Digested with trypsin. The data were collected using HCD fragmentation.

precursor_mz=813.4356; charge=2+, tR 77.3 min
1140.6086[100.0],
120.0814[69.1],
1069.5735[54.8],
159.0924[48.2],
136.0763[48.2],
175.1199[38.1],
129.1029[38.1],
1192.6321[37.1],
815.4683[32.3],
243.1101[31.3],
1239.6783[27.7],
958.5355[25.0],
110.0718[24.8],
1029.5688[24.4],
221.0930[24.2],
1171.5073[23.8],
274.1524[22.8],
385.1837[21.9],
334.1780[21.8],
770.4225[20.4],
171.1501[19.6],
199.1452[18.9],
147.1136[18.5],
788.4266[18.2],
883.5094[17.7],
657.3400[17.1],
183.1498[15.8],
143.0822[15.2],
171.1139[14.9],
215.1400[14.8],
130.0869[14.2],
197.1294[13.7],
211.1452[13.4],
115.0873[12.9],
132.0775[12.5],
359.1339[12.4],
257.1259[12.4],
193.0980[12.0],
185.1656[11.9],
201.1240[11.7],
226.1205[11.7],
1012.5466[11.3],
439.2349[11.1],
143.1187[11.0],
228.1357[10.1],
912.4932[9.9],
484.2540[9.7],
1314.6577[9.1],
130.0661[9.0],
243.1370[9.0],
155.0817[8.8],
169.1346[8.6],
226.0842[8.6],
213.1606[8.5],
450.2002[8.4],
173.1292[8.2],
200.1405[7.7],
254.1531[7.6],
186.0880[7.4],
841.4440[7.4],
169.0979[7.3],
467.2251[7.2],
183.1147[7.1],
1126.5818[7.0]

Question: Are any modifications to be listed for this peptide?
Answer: The answer is no.

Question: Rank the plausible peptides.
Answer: VVIGMDVAASEFFLK, strong

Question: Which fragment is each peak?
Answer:
120.0814  imm(F)
129.1029  y1-H2O
130.0869  y1-NH3
147.1136  y1
171.1501  a2
199.1452  b2
770.4225  y6
841.4440  y7
912.4932  y8
1126.5818  y10
1314.6577  y12
Apparently also in the isolation window: AANQVAGEILSFFTR [z=2] - b2 143.0822, y1 175.1199, b3 257.1259, b4 385.1837, b5 484.2540, y5 657.3400, y7 883.5094, y8 1012.5466, y9 1069.5735, y10 1140.6086, y11 1239.6783